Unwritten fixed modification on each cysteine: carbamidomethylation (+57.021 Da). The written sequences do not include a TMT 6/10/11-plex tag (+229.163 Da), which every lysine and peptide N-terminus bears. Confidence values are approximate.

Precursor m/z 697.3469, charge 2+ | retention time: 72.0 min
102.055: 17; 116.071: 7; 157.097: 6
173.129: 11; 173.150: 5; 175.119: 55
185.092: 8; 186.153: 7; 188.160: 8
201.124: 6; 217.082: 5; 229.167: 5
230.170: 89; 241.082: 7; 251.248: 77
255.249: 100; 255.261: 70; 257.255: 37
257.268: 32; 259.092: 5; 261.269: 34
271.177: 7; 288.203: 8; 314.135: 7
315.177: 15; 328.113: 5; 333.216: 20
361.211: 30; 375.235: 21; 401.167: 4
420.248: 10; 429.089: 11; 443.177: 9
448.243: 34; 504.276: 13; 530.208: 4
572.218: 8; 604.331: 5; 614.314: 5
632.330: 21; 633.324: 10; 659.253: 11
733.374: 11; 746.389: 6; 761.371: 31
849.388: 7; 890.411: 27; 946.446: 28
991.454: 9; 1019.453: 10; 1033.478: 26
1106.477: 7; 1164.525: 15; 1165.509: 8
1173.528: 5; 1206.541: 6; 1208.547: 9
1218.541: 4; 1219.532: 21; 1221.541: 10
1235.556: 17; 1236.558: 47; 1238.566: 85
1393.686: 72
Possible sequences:
#1 MSPSEEESLR	firm, 99%
PTMs: only the fixed ones; Formula: C54[13C]4H97N14[15N]O22S; Intensity explained: 47%; Cleavages seen: 9 of 9; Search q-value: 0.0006; Residues whose order the peaks leave open: none
Fragment ions: y1 +R = 175.119, y2 +L = 288.203, y3 +S = 375.235, y4 +E = 504.276, y5 +E = 633.324, y7 +SE = 849.388, y8 +P = 946.446, y9 +S = 1033.478, b1 +M = 361.211, b2 +S = 448.243, b4 +PS = 632.330, b5 +E = 761.371, b6 +E = 890.411, b7 +E = 1019.453, b8 +S = 1106.477, y2-NH3 = 271.177, b4-H2O = 614.314, a1 = 333.216, a2 = 420.248, a4 = 604.331, a5 = 733.374, a7 = 991.454, precursor = 1393.686, int. PSE = 314.135, int. SPSE = 401.167, int. PSEE = 443.177, int. PSEEE = 572.218, int. PSEEES = 659.253, imm E = 102.055, cleaved tag = 230.170

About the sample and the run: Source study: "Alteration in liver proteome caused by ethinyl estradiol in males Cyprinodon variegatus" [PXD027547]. Sample from Cyprinodon variegatus. The sample: run type: fraction series; material: liver; sex: male; TMT mix: 5 ethinyl estradiol 100 ng/L pools and 5 solvent control (DMSO) pools; time: 7 days exposure. Proteins were proteolysed with trypsin. Recorded on LTQ Orbitrap Elite.